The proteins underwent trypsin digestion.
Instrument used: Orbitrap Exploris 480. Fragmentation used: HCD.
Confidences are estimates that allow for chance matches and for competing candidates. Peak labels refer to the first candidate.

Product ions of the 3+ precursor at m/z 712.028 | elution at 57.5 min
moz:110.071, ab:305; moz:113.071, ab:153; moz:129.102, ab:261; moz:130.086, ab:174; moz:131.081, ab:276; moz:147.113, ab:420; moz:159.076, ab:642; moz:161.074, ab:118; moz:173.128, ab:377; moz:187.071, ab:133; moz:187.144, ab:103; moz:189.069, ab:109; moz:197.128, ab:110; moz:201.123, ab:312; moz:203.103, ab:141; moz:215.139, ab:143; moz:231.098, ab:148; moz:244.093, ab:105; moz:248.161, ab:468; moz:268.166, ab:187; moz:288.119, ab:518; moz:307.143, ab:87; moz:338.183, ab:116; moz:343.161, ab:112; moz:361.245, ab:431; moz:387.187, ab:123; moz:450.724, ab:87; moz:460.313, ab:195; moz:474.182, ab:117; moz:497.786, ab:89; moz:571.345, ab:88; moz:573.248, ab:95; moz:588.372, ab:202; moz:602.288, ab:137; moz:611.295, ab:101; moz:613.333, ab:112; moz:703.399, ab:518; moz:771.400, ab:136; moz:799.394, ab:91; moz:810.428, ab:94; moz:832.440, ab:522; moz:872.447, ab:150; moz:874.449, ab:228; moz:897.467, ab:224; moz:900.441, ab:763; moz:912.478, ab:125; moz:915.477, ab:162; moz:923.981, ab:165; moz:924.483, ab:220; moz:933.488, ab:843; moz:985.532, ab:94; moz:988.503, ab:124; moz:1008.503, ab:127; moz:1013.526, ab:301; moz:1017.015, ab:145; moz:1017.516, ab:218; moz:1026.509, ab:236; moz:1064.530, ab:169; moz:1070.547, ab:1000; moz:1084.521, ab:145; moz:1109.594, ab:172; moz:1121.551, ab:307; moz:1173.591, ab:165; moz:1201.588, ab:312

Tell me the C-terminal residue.
Lysine, K.

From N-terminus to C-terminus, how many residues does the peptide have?
19 residues long.

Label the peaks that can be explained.
1070.547 → b10
933.488 → y8
900.441 → b8
159.076 → b2
832.440 → y7
288.119 → b3
703.399 → y6
248.161 → y2
361.245 → y3
147.113 → y1
1201.588 → b11
1121.551 → y10
1013.526 → b9
131.081 → a2
129.102 → y1-H2O
874.449 → y15++
924.483 → y16++ 13C
1017.516 → y18++ 13C
588.372 → y5
460.313 → y4
130.086 → y1-NH3
1064.530 → y9
923.981 → y16++
1173.591 → a11
915.477 → y8-H2O
872.447 → a8
231.098 → int. TE
1017.015 → y18++
215.139 → int. LT
203.103 → int. TE-CO
771.400 → b7
187.071 → int. GE
1008.503 → y18-NH3++
988.503 → y17++
387.187 → b4
161.074 → int. GM-CO
474.182 → int. TEDQ
343.161 → int. DQV
197.128 → int. LT-H2O
189.069 → int. GM
244.093 → int. DQ
187.144 → int. LT-CO
985.532 → a9
571.345 → y5-NH3
450.724 → b8++

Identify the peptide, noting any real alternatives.
  TGEVVREELGMTEDQVLTK, firm